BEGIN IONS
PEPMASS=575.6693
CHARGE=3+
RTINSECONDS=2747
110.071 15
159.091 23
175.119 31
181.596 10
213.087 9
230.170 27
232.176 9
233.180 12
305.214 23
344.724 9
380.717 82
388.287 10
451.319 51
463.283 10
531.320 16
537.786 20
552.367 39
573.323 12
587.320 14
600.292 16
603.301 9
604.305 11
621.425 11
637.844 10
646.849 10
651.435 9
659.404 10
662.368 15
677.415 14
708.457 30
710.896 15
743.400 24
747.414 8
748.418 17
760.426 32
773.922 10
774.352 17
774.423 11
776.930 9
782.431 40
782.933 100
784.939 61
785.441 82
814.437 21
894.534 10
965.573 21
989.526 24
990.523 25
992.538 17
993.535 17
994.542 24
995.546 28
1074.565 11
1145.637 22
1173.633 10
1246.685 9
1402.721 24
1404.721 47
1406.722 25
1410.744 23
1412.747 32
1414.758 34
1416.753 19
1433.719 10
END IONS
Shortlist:
1. (tmtpro)-SRPDAWGVTK(tmtpro), 99%
Modifications: a TMTpro tag on the N-terminus and a TMTpro tag on K10
Calculated monoisotopic mass: 1723.9866 Da
Precursor mass error: -0.3 ppm
Share of listed intensity explained: 32%
Bond coverage: 6 of 9
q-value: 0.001
Protein's organism: Mus musculus
Precursor neutral mass: 1723.986 Da
Order not shown by the fragments: S1-D4
Marked peaks:
y1: 451.319
y2: 552.367
y3: 651.435
y4: 708.457
y5: 894.534
y6: 965.573
b4: 760.426
b4^2: 380.717
b7: 1074.565
b7^2: 537.786
b8: 1173.633
b8^2: 587.320
b9^2: 637.844
b2-17: 531.320
b4-17: 743.400
b5-17: 814.437
a8: 1145.637
imm(W): 159.091
tag ion: 305.214

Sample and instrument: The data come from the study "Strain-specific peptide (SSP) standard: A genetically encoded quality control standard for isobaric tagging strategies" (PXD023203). This sample is of Mus musculus origin. Experimental condition: material: liver; mixed channels: liver from 8 mouse strains (129S1/SvImJ, A/J, C57BL/6J, CAST/EiJ, NOD/ShiLtJ, NZO/HlLtJ, PWK/PhJ, WSB/EiJ). The protein sample was treated with trypsin for digestion. The peptide ions were fragmented by HCD; the mass spectrometer was Orbitrap Eclipse.